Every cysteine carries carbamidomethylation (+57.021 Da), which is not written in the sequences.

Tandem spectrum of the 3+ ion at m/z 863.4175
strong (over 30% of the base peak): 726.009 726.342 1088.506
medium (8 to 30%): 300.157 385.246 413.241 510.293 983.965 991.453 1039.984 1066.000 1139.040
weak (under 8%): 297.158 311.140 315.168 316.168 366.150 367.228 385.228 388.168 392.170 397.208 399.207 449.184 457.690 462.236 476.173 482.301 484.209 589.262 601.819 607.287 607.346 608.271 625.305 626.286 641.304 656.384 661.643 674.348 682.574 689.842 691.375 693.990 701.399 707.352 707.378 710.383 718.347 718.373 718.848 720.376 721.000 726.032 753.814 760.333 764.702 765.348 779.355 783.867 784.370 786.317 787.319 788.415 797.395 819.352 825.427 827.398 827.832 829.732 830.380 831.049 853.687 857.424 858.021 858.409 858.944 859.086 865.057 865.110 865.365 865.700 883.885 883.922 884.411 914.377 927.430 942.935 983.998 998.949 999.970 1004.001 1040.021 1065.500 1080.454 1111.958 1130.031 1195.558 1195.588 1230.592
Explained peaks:
| m/z | ion |
|---|---|
| 300.157 | b3 |
| 385.246 | a4 |
| 388.168 | internal-VQC |
| 392.170 | y3 |
| 397.208 | internal-ADLP |
| 413.241 | b4 |
| 449.184 | y7-NH3++ |
| 457.690 | y7++ |
| 482.301 | a5 |
| 510.293 | b5 |
| 607.346 | b6 |
| 626.286 | y5 |
| 786.317 | y6 |
| 857.424 | prec-H2O+++ |
| 914.377 | y7 |
| 942.935 | y16++ |
| 991.453 | y17++ |
| 1039.984 | y18++ |
| 1088.506 | y19++ |
Match: LADLPPPPVSVNPDYVQCPHCGR (prob. 90%)
Modified residues: only the fixed ones; Molecular formula: C113H174N32O34S2; Matched intensity: 33%; Observed mass: 2587.231 Da

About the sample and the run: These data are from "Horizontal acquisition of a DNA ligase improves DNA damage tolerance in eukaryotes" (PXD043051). The origin of the sample is Adineta vaga. Experimental condition: material: whole animal soluble protein extract. Proteins were digested with trypsin. Tandem mass spectra were obtained on timsTOF Pro.